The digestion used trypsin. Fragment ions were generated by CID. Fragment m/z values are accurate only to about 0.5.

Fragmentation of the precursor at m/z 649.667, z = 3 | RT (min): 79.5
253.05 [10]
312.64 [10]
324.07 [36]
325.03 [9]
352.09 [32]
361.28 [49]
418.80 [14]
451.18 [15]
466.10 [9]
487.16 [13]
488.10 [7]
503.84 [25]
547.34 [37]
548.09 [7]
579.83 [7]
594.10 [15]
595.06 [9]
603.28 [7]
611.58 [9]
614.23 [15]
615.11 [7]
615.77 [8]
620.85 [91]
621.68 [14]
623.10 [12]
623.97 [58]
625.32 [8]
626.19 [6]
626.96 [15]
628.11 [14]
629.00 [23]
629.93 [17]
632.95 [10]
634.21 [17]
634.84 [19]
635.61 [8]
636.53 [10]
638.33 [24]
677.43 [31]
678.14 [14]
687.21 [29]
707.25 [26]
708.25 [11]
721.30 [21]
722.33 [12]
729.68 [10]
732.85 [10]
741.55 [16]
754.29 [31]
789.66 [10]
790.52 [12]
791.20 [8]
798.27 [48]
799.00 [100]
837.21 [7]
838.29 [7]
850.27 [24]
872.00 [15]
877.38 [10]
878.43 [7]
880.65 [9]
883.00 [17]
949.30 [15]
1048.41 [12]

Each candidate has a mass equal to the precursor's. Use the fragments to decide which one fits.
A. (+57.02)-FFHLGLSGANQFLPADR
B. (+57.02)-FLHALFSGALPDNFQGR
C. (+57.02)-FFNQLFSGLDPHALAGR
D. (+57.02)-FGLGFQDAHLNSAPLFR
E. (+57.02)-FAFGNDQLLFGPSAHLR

Candidate C: (+57.02)-FFNQLFSGLDPHALAGR.

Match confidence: 0.85
What each peak is: 620.85 [y(12)++], 361.28 [y(7)++], 798.27 [y(15)++], 547.34 [y(11)++], 324.07 [a(2)+], 352.09 [b(2)+], 677.43 [y(13)++], 707.25 [b(5)+], 503.84 [y(10)++], 721.30 [y(7)+], 741.55 [y(14)++], 614.23 [b(10)++], 594.10 [b(4)+], 872.00 [y(16)++], 418.80 [y(8)++], 487.16 [y(5)+], 722.33 [y(7)+ M+1], 708.25 [b(5)+ M+1], 312.64 [y(6)++], 466.10 [b(3)+], 837.21 [b(6)-NH3+]